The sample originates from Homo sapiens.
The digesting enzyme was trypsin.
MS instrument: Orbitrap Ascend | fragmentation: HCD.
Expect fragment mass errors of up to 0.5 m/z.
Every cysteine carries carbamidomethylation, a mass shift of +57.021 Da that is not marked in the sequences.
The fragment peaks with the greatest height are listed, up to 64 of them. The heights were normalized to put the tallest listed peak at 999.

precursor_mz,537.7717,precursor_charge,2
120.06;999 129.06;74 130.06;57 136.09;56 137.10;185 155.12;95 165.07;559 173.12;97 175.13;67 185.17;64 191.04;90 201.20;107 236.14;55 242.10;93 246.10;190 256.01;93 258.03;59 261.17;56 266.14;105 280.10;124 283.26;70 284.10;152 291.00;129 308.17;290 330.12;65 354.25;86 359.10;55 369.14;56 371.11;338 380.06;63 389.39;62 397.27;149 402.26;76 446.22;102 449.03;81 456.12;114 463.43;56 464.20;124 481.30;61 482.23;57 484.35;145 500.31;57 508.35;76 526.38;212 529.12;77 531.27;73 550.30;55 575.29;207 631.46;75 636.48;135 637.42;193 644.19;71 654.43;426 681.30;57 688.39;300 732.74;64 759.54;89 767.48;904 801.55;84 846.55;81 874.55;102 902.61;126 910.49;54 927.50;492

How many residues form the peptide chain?
The peptide has 8 residues.

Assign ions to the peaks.
ion	m/z
y1	155.12
y2	284.10
y3	397.27
y4	526.38
y5	654.43
y6	767.48
y7	927.50
y7^2+	464.20
b2	308.17
y1-H2O	137.10
y2-H2O	266.14
y4-H2O	508.35
y7-NH3	910.49
b4-H2O	531.27
a2	280.10

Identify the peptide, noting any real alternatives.
FCIQEIEK(+8)
Chance of being right: 99%
Runners-up: nothing close

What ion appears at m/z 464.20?
Assignment for m/z 464.20: y7^2+, i.e. the last 7 residues (CIQEIEK), charge 2+.

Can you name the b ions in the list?
b2.